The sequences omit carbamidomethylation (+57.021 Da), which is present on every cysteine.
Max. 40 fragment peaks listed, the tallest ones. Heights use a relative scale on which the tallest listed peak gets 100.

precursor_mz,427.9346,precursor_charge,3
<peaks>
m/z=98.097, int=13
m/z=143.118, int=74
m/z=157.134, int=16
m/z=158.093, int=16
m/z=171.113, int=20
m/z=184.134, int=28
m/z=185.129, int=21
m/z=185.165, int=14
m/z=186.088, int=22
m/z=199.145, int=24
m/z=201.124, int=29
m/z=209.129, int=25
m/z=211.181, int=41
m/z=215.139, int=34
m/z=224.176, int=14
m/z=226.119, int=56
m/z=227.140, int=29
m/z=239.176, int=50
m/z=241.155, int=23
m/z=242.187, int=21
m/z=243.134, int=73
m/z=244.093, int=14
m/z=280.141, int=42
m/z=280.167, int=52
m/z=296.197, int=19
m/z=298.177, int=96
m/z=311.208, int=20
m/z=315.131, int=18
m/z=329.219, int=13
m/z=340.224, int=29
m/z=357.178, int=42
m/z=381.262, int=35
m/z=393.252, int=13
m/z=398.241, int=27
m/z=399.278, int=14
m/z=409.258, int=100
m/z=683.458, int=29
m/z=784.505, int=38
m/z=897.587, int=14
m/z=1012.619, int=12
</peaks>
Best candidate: GLVDLTGIRPLK (90%)
Mods: none; Calculated mass: 1280.7816 Da; Precursor mass error: +0.3 ppm; Explained intensity: 19%; Backbone bonds with an ion: 5 of 11; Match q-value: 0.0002; Protein: Phosphomannomutase/phosphoglucomutase (algC, A0ABY3Z534); Position in protein: 163-174; Observed mass: 1280.782 Da; Order not fixed by the main ion series: G1-L2, G7-K12
Annotation: 683.458 = y6, 784.505 = y7, 897.587 = y8, 1012.619 = y9, 171.113 = b2, 340.224 = y3-NH3, 143.118 = a2, 242.187 = a3

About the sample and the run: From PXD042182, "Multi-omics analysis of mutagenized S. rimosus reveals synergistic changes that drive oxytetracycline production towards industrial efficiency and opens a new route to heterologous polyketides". Species: Streptomyces rimosus subsp. rimosus. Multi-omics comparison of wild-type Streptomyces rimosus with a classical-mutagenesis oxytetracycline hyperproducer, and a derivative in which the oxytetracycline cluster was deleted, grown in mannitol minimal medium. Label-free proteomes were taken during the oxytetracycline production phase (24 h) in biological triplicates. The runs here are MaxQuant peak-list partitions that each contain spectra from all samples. Digestion of the proteins employed trypsin. Recorded on Q Exactive HF. The peak lists were processed by MaxQuant, which moves fragments of known charge to their 1+ m/z.